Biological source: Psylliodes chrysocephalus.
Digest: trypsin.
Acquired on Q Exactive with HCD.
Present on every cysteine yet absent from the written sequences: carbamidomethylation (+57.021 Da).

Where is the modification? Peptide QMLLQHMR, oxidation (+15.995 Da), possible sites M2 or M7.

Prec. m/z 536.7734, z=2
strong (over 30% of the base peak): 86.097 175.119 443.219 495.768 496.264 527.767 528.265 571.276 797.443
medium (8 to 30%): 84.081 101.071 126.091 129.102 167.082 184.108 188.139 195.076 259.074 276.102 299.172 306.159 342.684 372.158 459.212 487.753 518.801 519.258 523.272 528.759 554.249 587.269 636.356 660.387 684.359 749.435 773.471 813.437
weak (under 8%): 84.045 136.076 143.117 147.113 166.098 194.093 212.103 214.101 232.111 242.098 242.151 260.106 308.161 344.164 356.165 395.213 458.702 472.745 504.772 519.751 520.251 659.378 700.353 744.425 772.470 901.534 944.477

The ions y(3) at 443.219, y(4) at 571.276 and y(6) at 797.443 fit M2 and not M7. The modified residue is M2: QM[Oxidation]LLQHMR.

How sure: secure
Assigned peaks: {"immonium Q-NH3": 84.045, "immonium L/I": 86.097, "a(1)": 101.071, "y(1)": 175.119, "b(2)-CH4SO": 212.103, "int. LQ": 242.151, "b(2)-NH3": 259.074, "b(2)": 276.102, "y(2)": 306.159, "y(5)(2+)": 342.684, "b(3)-NH3": 372.158, "y(3)": 443.219, "y(7)(2+)": 472.745, "prec-CH4SO(2+)": 504.772, "prec-H2O(2+)": 527.767, "prec-H2O(2+) isotope": 528.265, "y(4)-NH3": 554.249, "y(4)": 571.276, "y(5)": 684.359, "y(6)": 797.443, "y(7)": 944.477}